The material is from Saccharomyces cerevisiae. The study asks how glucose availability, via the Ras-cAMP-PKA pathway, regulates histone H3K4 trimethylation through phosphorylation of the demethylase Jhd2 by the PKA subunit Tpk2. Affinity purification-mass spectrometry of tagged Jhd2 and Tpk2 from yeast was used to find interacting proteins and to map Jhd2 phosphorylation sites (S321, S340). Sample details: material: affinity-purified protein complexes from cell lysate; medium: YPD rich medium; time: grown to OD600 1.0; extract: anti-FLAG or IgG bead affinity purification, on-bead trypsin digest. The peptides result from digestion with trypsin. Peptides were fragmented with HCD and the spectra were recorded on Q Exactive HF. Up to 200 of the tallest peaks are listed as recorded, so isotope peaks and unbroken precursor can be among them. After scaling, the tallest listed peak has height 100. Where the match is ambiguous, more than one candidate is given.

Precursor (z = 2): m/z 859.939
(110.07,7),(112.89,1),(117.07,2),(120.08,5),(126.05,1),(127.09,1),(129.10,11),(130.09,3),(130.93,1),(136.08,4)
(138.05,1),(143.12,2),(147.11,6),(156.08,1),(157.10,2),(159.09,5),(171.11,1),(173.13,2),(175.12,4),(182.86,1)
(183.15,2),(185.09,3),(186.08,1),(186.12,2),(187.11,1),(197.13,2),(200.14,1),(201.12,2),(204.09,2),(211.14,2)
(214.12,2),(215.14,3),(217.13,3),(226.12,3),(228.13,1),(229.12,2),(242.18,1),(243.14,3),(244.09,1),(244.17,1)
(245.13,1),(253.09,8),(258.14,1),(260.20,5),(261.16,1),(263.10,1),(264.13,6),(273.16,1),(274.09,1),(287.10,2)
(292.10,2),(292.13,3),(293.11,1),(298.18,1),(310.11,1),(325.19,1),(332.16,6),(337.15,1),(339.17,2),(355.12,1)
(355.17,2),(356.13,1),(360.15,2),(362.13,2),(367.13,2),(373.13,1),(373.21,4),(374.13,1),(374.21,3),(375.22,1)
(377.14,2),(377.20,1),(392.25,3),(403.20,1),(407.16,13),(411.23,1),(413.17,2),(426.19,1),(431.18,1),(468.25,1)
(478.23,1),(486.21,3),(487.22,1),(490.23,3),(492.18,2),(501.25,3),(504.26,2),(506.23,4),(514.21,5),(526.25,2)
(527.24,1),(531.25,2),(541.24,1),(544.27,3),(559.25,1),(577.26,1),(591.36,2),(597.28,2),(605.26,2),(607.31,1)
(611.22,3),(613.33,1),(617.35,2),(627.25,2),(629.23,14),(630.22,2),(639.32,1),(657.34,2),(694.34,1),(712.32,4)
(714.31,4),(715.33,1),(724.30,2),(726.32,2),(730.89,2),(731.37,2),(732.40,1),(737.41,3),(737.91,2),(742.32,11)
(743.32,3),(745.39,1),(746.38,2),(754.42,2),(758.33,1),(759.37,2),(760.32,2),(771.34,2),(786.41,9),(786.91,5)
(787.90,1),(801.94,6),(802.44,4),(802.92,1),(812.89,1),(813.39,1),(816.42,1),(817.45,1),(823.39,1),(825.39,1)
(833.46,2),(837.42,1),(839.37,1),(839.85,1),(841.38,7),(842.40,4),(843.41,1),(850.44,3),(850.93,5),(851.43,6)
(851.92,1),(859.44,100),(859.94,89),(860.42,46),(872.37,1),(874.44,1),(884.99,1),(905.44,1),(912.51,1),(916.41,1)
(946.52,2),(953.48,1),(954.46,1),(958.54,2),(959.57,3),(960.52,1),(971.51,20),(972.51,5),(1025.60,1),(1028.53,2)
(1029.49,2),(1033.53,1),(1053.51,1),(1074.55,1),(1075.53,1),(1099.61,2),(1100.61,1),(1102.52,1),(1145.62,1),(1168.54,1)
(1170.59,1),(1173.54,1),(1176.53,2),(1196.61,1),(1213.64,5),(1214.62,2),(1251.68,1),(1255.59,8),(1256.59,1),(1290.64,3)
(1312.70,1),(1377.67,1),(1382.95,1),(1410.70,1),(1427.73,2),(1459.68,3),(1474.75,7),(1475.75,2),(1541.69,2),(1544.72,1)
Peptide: [Carbamidomethyl]-SFDVNKPGAEIEDLK
Conf.: tentative, 40%
Runners-up: something else (tentative, 60%)
Observed mass: 1717.863 Da
Peak assignments:
a1+ 117.07
F immonium 120.08
y1-H2O+ 129.10
y1-NH3+ 130.09
y1+ 147.11
int. PGA 226.12
y2-H2O+ 242.18
y2+ 260.20
a2+ 264.13
b2+ 292.13
y3+ 375.22
b3+ 407.16
int. PGAEI 468.25
a4+ 478.23
y4+ 504.26
b4+ 506.23
int. PGAEIE 597.28
y5+ 617.35
y14++ 787.90
prec-H2O++ 850.93
prec-NH3++ 851.43
prec++ 859.94
y8+ 874.44
y9+ 971.51
y9+ isotope 972.51
y10+ 1099.61
y10+ isotope 1100.61
b10+ 1102.52
y11-NH3+ 1196.61
y11+ 1213.64
y12+ 1312.70
y13-NH3+ 1410.70
y13+ 1427.73
b13+ 1459.68